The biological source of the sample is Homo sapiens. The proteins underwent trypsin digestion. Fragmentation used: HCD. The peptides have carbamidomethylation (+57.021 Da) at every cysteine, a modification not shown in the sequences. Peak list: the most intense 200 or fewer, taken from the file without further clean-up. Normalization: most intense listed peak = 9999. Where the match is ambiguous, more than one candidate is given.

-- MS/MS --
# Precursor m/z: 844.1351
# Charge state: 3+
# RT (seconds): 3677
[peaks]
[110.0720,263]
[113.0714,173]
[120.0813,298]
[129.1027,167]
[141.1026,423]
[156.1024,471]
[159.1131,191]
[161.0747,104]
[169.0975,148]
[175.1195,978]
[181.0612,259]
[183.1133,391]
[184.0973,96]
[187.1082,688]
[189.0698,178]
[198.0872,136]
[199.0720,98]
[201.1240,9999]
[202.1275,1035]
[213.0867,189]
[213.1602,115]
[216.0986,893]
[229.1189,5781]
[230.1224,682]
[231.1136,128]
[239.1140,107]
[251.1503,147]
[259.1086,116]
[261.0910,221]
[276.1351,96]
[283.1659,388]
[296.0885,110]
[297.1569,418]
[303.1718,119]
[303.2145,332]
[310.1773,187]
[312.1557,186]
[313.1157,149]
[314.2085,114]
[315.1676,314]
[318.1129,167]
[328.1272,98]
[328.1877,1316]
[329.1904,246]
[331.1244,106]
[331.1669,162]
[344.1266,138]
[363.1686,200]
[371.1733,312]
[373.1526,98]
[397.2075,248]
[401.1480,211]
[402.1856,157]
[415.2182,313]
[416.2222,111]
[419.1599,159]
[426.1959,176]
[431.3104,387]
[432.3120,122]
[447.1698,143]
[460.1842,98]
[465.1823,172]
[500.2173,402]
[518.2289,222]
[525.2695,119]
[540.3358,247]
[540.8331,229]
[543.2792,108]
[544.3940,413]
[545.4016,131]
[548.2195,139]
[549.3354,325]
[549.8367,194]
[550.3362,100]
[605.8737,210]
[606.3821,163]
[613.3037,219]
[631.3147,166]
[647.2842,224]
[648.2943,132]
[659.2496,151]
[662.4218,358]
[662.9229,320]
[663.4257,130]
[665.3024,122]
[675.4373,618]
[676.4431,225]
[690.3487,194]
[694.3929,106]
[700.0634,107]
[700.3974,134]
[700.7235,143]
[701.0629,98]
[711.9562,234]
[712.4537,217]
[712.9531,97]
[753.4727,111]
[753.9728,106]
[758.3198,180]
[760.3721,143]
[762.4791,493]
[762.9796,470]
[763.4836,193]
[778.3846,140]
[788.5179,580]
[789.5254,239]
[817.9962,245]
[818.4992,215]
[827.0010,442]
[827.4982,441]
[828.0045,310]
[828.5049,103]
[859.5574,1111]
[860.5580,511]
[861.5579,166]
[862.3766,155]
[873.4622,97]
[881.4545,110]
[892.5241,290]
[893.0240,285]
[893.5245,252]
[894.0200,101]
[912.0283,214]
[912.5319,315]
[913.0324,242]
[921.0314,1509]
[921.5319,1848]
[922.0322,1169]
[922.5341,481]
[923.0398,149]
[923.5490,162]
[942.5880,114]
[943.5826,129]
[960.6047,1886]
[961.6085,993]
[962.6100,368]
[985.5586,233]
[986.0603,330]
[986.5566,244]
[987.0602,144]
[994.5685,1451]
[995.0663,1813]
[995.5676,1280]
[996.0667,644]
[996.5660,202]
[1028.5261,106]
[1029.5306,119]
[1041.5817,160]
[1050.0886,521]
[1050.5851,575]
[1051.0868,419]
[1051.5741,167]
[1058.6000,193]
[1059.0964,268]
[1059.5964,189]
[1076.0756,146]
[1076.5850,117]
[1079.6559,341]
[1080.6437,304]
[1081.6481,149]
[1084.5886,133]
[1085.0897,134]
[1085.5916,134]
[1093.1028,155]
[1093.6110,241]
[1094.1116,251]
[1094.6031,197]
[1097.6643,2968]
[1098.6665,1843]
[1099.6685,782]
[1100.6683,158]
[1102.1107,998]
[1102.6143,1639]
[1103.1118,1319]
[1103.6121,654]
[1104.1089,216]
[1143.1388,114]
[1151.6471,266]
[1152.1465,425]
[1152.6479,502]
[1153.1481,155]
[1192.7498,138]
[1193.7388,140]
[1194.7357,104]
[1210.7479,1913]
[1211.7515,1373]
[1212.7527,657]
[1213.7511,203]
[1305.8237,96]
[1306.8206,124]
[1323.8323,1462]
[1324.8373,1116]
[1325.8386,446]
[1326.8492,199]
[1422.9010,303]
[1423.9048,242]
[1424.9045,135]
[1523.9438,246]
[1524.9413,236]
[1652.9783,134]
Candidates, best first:
- DIVSQFGMETVILHTALMLKKR (prob. 99%)
Modifications: none; Mass error: +0.9 ppm; Share of listed intensity explained: 88%; Bond coverage: 20 of 21; Observed mass: 2529.383 Da
Peak labels: 110.07: imm(H), 120.08: imm(F), 159.11: internal VS-CO, 161.07: internal GM-CO, 169.10: internal VS-H2O, 175.12: y(1)+, 187.11: internal VS, 189.07: internal GM, 198.09: internal SQ-H2O, 201.12: a(2)+, 202.13: a(2)+ iso1, 213.16: internal IV, 216.10: internal SQ, 229.12: b(2)+, 230.12: b(2)+ iso1, 239.11: internal HT, 251.15: internal LH, 261.09: internal ME, 276.14: internal QF, 297.16: internal VSQ-H2O, 303.21: y(2)+, 310.18: b(3)-H2O+, 314.21: internal TVI, 315.17: internal VSQ, 318.11: internal GME, 328.19: b(3)+, 329.19: b(3)+ iso1, 363.17: internal SQF, 397.21: b(4)-H2O+, 415.22: b(4)+, 416.22: b(4)+ iso1, 419.16: internal GMET, 431.31: y(3)+, 432.31: y(3)+ iso1, 465.18: internal FGME, 525.27: b(5)-H2O+, 540.34: y(9)-H2O++, 540.83: y(9)-H2O++ iso1, 543.28: b(5)+, 544.39: y(4)+, 545.40: y(4)+ iso1, 549.34: y(9)++, 549.84: y(9)++ iso1, 550.34: y(9)++ iso2, 605.87: y(10)++, 662.42: y(11)++, 662.92: y(11)++ iso1, 663.43: y(11)++ iso2, 675.44: y(5)+, 676.44: y(5)+ iso1, 690.35: b(6)+, 711.96: y(12)++, 712.45: y(12)++ iso1, 712.95: y(12)++ iso2, 753.47: y(13)-H2O++, 753.97: y(13)-H2O++ iso1, 762.48: y(13)++, 762.98: y(13)++ iso1, 763.48: y(13)++ iso2, 788.52: y(6)+, 789.53: y(6)+ iso1, 818.00: y(14)-H2O++, 818.50: y(14)-H2O++ iso1, 827.00: y(14)++, 827.50: y(14)++ iso1, 828.00: y(14)++ iso2, 828.50: y(14)++ iso3, 859.56: y(7)+, 860.56: y(7)+ iso1, 861.56: y(7)+ iso2, 892.52: y(15)++, 893.02: y(15)++ iso1, 893.52: y(15)++ iso2, 894.02: y(15)++ iso3, 912.03: y(16)-H2O++, 912.53: y(16)-H2O++ iso1, 913.03: y(16)-H2O++ iso2, 921.03: y(16)++, 921.53: y(16)++ iso1, 922.03: y(16)++ iso2, 922.53: y(16)++ iso3, 942.59: y(8)-H2O+, 943.58: y(8)-NH3+, 960.60: y(8)+, 961.61: y(8)+ iso1, 962.61: y(8)+ iso2, 985.56: y(17)-H2O++, 986.06: y(17)-NH3++, 986.56: y(17)-NH3++ iso1, 987.06: y(17)-NH3++ iso2, 994.57: y(17)++, 995.07: y(17)++ iso1, 995.57: y(17)++ iso2, 996.07: y(17)++ iso3, 1050.09: y(18)-NH3++, 1050.59: y(18)-NH3++ iso1, 1051.09: y(18)-NH3++ iso2, 1058.60: y(18)++, 1059.10: y(18)++ iso1, 1059.60: y(18)++ iso2, 1079.66: y(9)-H2O+, 1080.64: y(9)-NH3+, 1081.65: y(9)-NH3+ iso1, 1093.10: y(19)-H2O++, 1093.61: y(19)-H2O++ iso1, 1094.11: y(19)-H2O++ iso2, 1097.66: y(9)+, 1098.67: y(9)+ iso1, 1099.67: y(9)+ iso2, 1100.67: y(9)+ iso3, 1102.11: y(19)++, 1102.61: y(19)++ iso1, 1103.11: y(19)++ iso2, 1103.61: y(19)++ iso3, 1143.14: y(20)-NH3++, 1151.65: y(20)++, 1152.15: y(20)++ iso1, 1152.65: y(20)++ iso2, 1153.15: y(20)++ iso3, 1210.75: y(10)+, 1211.75: y(10)+ iso1, 1212.75: y(10)+ iso2, 1213.75: y(10)+ iso3, 1305.82: y(11)-H2O+, 1306.82: y(11)-H2O+ iso1, 1323.83: y(11)+, 1324.84: y(11)+ iso1, 1325.84: y(11)+ iso2, 1326.85: y(11)+ iso3, 1422.90: y(12)+, 1423.90: y(12)+ iso1, 1424.90: y(12)+ iso2, 1523.94: y(13)+, 1524.94: y(13)+ iso1, 1652.98: y(14)+